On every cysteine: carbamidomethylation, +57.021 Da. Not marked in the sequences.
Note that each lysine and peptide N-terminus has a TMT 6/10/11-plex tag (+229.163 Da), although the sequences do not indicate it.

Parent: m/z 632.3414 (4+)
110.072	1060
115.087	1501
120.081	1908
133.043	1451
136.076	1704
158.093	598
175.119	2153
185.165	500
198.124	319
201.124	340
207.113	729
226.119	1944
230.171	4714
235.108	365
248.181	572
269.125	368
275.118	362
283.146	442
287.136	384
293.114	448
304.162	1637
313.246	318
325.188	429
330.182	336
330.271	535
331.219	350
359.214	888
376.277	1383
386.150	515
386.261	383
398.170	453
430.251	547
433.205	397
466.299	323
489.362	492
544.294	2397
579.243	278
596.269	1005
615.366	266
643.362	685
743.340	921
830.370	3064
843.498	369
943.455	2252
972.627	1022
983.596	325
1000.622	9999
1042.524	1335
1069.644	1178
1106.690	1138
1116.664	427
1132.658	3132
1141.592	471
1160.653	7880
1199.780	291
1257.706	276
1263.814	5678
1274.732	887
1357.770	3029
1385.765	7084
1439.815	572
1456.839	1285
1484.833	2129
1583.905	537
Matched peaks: 175.119: y1; 304.162: y2; 433.205: y3; 596.269: y4; 743.340: y5; 830.370: y6; 943.455: y7; 1042.524: y8; 1141.592: y9; 359.214: b1; 430.251: b2; 544.294: b3; 643.362: b4; 1000.622: b5; 1160.653: b6; 1257.706: b7; 1385.765: b8; 1484.833: b9; 1583.905: b10; 158.093: y1-NH3; 287.136: y2-NH3; 579.243: y4-NH3; 983.596: b5-NH3; 331.219: a1; 615.366: a4; 972.627: a5; 1132.658: a6; 1357.770: a8; 1456.839: a9; 198.124: PQ-CO internal; 201.124: IS internal; 207.113: SF-CO internal; 226.119: PQ internal; 235.108: SF internal; 293.114: YE internal; 325.188: PQV internal; 386.150: CPQ internal; 398.170: SFY internal; 120.081: imm. F; 133.043: imm. C(cam); 136.076: imm. Y; 230.171: cleaved tag
Proposed peptides:
* EANVKCPQVVISFYEER [99%]
Modified residues: only the fixed ones
Chemical formula: C107[13C]8H182N26[15N]2O33S
Monoisotopic mass: 2525.3354 Da
Protein match: Chromobox protein homolog 1 (CBX1, P83916)
Residues: 151-167

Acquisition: The sample was sourced from Homo sapiens. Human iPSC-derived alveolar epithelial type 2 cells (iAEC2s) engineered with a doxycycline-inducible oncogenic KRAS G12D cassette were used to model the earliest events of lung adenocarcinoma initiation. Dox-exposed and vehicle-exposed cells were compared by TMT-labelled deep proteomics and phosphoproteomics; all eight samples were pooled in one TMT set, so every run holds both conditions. Sample details: strain: iPSC line with NKX2-1 GFP and SFTPC tdTomato reporters; material: iPSC-derived alveolar epithelial type 2 cells; genotype: doxycycline-inducible KRAS G12D in AAVS1; extract: whole proteome; tmt mix: doxycycline vs vehicle. The protease here was trypsin. Source instrument: Q Exactive HF-X. Fragments with a clear isotope pattern were recalculated as singly charged ions.